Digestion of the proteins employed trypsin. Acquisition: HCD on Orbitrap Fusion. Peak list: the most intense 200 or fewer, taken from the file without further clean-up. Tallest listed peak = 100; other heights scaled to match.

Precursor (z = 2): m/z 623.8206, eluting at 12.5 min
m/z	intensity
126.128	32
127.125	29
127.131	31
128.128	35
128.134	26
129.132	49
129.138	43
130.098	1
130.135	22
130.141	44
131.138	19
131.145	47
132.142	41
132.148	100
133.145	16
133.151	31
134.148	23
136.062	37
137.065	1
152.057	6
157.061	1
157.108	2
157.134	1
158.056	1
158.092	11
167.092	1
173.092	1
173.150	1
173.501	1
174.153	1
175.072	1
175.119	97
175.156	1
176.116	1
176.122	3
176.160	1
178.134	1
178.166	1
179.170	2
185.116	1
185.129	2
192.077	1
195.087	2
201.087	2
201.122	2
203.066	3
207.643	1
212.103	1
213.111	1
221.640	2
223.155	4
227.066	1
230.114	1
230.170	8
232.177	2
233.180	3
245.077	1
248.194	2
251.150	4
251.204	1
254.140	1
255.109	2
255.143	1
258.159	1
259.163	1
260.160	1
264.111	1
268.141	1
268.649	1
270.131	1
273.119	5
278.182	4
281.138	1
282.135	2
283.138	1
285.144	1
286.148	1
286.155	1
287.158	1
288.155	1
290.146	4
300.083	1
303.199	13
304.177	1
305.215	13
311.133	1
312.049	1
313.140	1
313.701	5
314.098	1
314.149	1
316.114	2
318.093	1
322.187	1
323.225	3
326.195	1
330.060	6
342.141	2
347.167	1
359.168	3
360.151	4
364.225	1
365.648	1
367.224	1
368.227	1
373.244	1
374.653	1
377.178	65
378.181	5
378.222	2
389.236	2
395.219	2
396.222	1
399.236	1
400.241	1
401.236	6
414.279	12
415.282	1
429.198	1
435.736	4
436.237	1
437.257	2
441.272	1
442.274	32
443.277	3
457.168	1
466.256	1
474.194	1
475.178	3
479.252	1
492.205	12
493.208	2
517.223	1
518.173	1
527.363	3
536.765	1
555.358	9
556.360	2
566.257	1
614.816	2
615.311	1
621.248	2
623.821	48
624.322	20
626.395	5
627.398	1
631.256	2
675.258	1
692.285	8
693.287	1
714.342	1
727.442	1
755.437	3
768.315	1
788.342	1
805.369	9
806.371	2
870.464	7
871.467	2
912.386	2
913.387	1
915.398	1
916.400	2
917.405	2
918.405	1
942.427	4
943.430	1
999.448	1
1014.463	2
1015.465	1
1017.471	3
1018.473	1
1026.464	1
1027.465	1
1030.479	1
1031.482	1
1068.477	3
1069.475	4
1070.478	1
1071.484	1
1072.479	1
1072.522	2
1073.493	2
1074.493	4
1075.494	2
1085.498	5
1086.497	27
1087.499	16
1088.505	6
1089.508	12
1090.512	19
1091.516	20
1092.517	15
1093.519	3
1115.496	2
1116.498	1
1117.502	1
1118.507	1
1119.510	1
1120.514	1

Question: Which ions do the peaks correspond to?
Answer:
175.119: y1 +R
290.146: y2 +D
377.178: y3 +S
492.205: y4 +D
621.248: y5 +E
692.285: y6 +A
805.369: y7 +I
442.274: b1 +(+304.21)-H
555.358: b2 +I
626.395: b3 +A
755.437: b4 +E
378.222: b4²⁺
870.464: b5 +D
435.736: b5²⁺
479.252: b6²⁺ +S
1072.522: b7 +D
536.765: b7²⁺
157.108: y1-H2O
158.092: y1-NH3
273.119: y2-NH3
359.168: y3-H2O
360.151: y3-NH3
474.194: y4-H2O
475.178: y4-NH3
675.258: y6-NH3
788.342: y7-NH3
414.279: a1
527.363: a2
727.442: a4
614.816: p-H2O²⁺
623.821: p²⁺
157.134: int. IA-CO
173.092: int. AE-CO
175.072: int. DS-CO
185.129: int. IA
201.087: int. AE
203.066: int. DS
227.066: int. ED-H2O
245.077: int. ED
300.083: int. DSD-H2O
316.114: int. AED
318.093: int. DSD
429.198: int. IAED
305.215: whole tag
126.128: reporter
127.125: reporter
127.131: reporter
128.128: reporter
128.134: reporter
129.132: reporter
129.138: reporter
130.135: reporter
130.141: reporter
131.138: reporter
131.145: reporter
132.142: reporter
132.148: reporter
133.145: reporter
133.151: reporter
134.148: reporter
176.122: y1 isotope
378.181: y3 isotope
415.282: a1 isotope
436.237: b5²⁺ isotope
443.277: b1 isotope
493.208: y4 isotope
556.360: b2 isotope
624.322: p²⁺ isotope
627.398: b3 isotope
693.287: y6 isotope
806.371: y7 isotope
871.467: b5 isotope

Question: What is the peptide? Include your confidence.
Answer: (+304.21)-HIAEDSDR
Estimated probability: 99%

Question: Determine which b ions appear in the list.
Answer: b1, b2, b3, b4, b5, b6 and b7.

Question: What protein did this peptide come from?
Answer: Tropomyosin beta chain (Tpm2, P58775), residues 153 to 160; it is shared, with other genes numbering 1.

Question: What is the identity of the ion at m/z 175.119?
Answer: The peak at m/z 175.119 is the ion y1, which here means the last residue (R), charge 1+.